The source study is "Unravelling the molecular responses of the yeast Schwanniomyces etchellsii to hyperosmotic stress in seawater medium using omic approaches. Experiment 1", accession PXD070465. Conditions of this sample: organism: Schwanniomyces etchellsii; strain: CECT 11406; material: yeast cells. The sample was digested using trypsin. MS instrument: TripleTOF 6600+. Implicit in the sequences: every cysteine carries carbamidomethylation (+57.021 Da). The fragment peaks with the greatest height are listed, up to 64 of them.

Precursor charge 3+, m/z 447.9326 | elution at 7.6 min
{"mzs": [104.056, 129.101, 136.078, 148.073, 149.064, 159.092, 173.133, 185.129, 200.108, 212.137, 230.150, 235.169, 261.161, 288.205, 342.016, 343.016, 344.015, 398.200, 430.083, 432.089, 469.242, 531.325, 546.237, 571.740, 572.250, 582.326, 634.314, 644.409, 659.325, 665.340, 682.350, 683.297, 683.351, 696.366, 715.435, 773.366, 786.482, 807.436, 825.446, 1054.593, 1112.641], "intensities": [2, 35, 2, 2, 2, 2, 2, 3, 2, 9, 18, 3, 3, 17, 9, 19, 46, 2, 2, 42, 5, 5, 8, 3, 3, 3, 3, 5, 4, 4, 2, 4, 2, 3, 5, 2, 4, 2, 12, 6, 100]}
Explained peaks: 288.205 y2+ +LR; 531.325 y4+ +KD; 644.409 y5+ +I; 786.482 y7+ +AA; 1112.641 y10+ +PTQ; 230.150 b2+ +TK; 1054.593 b10+; 212.137 b2-H2O+; 185.129 int(AI); 398.200 int(PTQA); 469.242 int(PTQAA); 582.326 int(PTQAAI)
Peptide call: TKPTQAAIKDLR
Confidence: high
Mass error: -1.2 ppm
Intensity explained: 43%
Backbone bonds with an ion: 5 of 11
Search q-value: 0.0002